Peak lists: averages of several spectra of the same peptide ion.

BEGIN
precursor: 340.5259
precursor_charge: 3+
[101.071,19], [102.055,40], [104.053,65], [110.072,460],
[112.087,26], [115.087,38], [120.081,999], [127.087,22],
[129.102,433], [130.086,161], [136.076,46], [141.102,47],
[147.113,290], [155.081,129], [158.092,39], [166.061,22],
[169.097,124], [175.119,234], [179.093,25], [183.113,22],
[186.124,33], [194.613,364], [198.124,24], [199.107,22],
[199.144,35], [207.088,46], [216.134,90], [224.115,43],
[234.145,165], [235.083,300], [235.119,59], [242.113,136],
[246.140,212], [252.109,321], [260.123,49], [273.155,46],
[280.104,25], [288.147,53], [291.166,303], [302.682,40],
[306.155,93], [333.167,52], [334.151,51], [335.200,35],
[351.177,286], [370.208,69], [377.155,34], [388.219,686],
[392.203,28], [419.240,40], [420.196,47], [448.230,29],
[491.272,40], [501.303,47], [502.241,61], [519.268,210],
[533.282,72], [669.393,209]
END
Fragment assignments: immonium H = 110.072; int. PG-CO = 127.087; y(1)-H2O = 129.102; y(1)-NH3 = 130.086; int. PA-CO = 141.102; y(1) = 147.113; int. PG = 155.081; int. PA = 169.097; a(2) = 186.124; y(4)(2+) = 194.613; y(2)-H2O = 216.134; int. NH-CO = 224.115; y(2) = 234.145; int. HP = 235.119; int. PGS = 242.113; int. NH = 252.109; y(3)-H2O = 273.155; y(3) = 291.166; int. HPA = 306.155; b(3)-H2O = 333.167; b(3)-NH3 = 334.151; y(7)(2+) = 335.200; b(3) = 351.177; y(4)-H2O = 370.208; y(4) = 388.219; int. HPAL = 419.240; int. NHPA = 420.196; b(4) = 448.230; a(5) = 491.272; y(5) = 501.303; b(5)-NH3 = 502.241; b(5) = 519.268; y(7) = 669.393
Sequence: VNHPALPGSK (very high)
PTMs: none
Formula: C45H74N14O13
Calculated mass: 1018.5560 Da
From protein: Cystathionine beta-lyase MetC (metC, P06721)
Protein positions: 286-295
Order not shown by the fragments: V1-H3

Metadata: Taxonomy: Escherichia coli. How were the ions fragmented? By HCD.